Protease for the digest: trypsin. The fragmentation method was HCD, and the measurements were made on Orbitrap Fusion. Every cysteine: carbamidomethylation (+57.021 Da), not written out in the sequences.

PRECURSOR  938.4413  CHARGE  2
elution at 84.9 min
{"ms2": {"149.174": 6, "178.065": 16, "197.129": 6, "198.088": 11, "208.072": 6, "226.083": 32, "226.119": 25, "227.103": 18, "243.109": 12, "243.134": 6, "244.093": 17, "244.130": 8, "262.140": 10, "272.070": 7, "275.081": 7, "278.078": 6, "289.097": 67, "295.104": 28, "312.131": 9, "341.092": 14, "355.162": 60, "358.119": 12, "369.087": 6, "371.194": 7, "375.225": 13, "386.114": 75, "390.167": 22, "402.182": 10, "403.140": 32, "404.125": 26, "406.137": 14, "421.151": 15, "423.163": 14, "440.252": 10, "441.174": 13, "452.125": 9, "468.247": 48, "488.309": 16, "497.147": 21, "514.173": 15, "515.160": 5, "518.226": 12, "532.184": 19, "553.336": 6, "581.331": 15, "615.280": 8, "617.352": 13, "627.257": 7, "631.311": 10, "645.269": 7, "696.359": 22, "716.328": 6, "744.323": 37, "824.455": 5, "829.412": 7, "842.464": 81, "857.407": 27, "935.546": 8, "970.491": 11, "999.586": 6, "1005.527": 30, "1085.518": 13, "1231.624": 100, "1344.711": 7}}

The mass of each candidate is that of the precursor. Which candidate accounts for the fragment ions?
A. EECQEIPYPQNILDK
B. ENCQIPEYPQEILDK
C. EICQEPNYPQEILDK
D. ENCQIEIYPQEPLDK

B (ENCQIPEYPQEILDK).

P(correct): 0.99
Labelled peaks:
262.140	y2 +DK
375.225	y3 +L
488.309	y4 +I
617.352	y5 +E
842.464	y7 +PQ
1005.527	y8 +Y
1231.624	y10 +PE
1344.711	y11 +I
244.093	b2 +EN
404.125	b3 +C
532.184	b4 +Q
645.269	b5 +I
244.130	y2-H2O
824.455	y7-H2O
226.083	b2-H2O
386.114	b3-H2O
514.173	b4-H2O
515.160	b4-NH3
627.257	b5-H2O
226.119	internal-PQ
227.103	internal-PE
243.134	internal-EI
275.081	internal-NC
289.097	internal-CQ
355.162	internal-PQE
371.194	internal-QEI
390.167	internal-PEY
402.182	internal-CQI
403.140	internal-NCQ
468.247	internal-QIPE
518.226	internal-EYPQ
581.331	internal-PQEIL
615.280	internal-PEYPQ
696.359	internal-PQEILD
744.323	internal-PEYPQE